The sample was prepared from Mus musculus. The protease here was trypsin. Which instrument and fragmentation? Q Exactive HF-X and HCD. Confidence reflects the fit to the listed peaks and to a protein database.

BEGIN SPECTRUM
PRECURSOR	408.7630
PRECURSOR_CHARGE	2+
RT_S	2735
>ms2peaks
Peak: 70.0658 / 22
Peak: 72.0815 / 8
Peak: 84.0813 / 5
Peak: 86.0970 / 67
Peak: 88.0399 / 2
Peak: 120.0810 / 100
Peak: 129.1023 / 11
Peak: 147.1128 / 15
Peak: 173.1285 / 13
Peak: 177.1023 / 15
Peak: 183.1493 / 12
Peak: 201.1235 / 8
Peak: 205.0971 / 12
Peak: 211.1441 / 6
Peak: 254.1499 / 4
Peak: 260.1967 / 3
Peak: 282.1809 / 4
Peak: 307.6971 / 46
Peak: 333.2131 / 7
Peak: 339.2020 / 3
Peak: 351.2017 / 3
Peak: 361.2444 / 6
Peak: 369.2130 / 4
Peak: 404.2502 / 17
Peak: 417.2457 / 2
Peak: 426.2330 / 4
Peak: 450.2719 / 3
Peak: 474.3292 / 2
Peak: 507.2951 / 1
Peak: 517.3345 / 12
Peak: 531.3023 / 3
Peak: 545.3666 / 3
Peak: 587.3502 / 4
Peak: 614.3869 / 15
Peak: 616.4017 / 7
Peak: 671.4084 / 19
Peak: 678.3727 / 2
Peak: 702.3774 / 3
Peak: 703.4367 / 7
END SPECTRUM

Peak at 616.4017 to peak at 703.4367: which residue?
A gap of 87.0350 fits serine (S), residue mass 87.0320.

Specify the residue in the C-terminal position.
Lysine, symbol K.

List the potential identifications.
LSAAITLK 99%

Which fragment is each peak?
immonium L/I	86.0970
y1	147.1128
a2	173.1285
y1-H2O	129.1023
b2	201.1235
y7	703.4367
y6	616.4017
y3	361.2444
immonium K-NH3	84.0813
b3-H2O	254.1499
y2	260.1967
y5	545.3666
y4	474.3292